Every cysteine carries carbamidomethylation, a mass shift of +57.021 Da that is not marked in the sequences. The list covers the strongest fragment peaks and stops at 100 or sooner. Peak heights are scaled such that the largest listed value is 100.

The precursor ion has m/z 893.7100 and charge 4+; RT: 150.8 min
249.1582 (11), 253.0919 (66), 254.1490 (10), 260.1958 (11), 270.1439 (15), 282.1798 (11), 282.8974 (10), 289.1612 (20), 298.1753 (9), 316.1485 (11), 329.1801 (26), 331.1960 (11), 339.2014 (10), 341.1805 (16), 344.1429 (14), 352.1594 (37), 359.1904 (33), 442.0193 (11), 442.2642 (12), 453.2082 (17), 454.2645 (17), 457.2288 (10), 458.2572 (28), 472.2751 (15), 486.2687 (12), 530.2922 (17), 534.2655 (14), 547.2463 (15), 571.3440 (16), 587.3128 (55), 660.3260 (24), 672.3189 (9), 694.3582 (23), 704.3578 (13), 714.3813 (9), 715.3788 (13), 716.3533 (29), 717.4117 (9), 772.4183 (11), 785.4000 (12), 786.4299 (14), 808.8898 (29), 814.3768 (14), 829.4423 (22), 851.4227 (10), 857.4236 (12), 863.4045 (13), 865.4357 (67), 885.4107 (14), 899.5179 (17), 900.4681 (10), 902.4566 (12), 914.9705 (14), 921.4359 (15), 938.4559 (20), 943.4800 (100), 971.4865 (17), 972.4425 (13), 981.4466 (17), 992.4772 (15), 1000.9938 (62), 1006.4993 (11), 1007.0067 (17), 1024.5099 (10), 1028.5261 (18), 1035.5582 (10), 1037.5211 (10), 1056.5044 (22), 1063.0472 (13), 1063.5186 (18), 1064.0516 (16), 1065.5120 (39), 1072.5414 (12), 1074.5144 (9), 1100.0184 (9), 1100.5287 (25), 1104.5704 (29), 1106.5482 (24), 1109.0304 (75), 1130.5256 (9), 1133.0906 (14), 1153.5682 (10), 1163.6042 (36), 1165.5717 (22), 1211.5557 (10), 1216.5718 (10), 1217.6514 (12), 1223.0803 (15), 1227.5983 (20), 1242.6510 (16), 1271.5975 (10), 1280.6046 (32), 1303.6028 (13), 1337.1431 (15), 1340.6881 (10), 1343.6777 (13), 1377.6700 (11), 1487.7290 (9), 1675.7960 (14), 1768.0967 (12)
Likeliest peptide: VSTAVISQLLDDLSEDGVLNDLERESILEENR
Match confidence: 90%
PTMs: none | Monoisotopic mass: 3570.7901 Da | Share of listed intensity explained: 47% | Backbone bonds with an ion: 19 of 31 | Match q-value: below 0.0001 | Protein's organism: Sparus aurata | Neutral mass: 3570.811 Da | Order not shown by the fragments: V1-A4, S7-Q8, N20-D21, L22-I27, N31-R32
Fragment ions: y16²⁺ at 943.4800, y19²⁺ at 1109.0304, y14²⁺ at 865.4357, y17²⁺ at 1000.9938, y18²⁺ at 1065.5120, b4 at 359.1904, y22²⁺ at 1280.6046, y13²⁺ at 808.8898, b5 at 458.2572, internal ISQ at 329.1801, y19-NH3²⁺ at 1100.5287, y5 at 660.3260, y11²⁺ at 694.3582, y18-H2O²⁺ at 1056.5044, y20²⁺ at 1165.5717, y2 at 289.1612, b9 at 899.5179, y8-H2O at 971.4865, b12 at 1242.6510, b6 at 571.3440, b4-H2O at 341.1805, y21²⁺ at 1223.0803, b3-H2O at 270.1439, y23²⁺ at 1337.1431, y4 at 547.2463, y17-NH3²⁺ at 992.4772, internal LDD at 344.1429, y15²⁺ at 914.9705, b8 at 786.4299, internal RESI at 486.2687, internal ISQL at 442.2642, a4 at 331.1960, internal DLS at 316.1485, internal LLDD at 457.2288, y22-H2O²⁺ at 1271.5975, y19-H2O²⁺ at 1100.0184

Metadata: Origin (species): Sparus aurata. Sample details: material: skin mucus; treatment: hypoxia. Digestion: trypsin. Acquisition was done on Q Exactive.